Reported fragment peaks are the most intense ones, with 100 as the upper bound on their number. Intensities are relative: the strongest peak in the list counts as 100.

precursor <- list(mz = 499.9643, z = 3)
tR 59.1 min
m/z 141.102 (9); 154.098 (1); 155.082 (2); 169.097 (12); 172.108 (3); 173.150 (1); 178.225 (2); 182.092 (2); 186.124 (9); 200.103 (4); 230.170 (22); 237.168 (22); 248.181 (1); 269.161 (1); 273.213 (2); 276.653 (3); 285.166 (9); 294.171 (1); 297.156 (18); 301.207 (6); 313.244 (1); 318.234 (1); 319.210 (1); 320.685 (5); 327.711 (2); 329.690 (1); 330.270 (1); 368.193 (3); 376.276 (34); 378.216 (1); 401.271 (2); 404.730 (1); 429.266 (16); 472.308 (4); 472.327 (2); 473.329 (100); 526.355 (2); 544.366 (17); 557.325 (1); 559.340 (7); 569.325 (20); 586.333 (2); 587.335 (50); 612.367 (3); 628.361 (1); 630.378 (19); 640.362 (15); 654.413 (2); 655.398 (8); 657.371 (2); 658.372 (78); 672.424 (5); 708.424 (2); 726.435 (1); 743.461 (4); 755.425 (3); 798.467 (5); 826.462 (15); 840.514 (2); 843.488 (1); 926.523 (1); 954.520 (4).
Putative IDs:
1. (tmt)-AQASAPAQAPK(tmt): near certain, 99%
Elemental formula: C60[13C]8H114N16[15N]2O19
Share of listed intensity explained: 89%
Bond coverage: 9 of 10
Source protein: Large ribosomal subunit protein eL29 (Rpl29, P47915)
Observed mass: 1496.871 Da
Assigned peaks: internal AP-CO at 141.102 | internal AP at 169.097 | internal QA-CO at 172.108 | internal QA at 200.103 | tag ion at 230.170 | y2++ at 237.168 | a1 at 273.213 | internal PAQ at 297.156 | b1 at 301.207 | internal APAQ at 368.193 | y1 at 376.276 | a2 at 401.271 | b2 at 429.266 | a3 at 472.308 | y2 at 473.329 | y3-H2O at 526.355 | y3 at 544.366 | a4 at 559.340 | b4-H2O at 569.325 | b4 at 587.335 | a5 at 630.378 | b5-H2O at 640.362 | y4-H2O at 654.413 | y4-NH3 at 655.398 | b5 at 658.372 | y4 at 672.424 | y5-NH3 at 726.435 | y5 at 743.461 | b6 at 755.425 | a7 at 798.467 | b7 at 826.462 | y6 at 840.514 | a8 at 926.523 | b8 at 954.520

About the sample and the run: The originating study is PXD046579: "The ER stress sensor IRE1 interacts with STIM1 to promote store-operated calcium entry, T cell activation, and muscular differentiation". The sample was sourced from Mus musculus. Lysis, trypsin digestion, TMT labelling, pooling, Fe-NTA phosphopeptide enrichment; nanoLC C18 180 min gradient on Orbitrap Fusion Lumos, DDA with HCD MS2 in Orbitrap. Protease: trypsin. Fragment spectra were generated by HCD and measured on Orbitrap Fusion Lumos.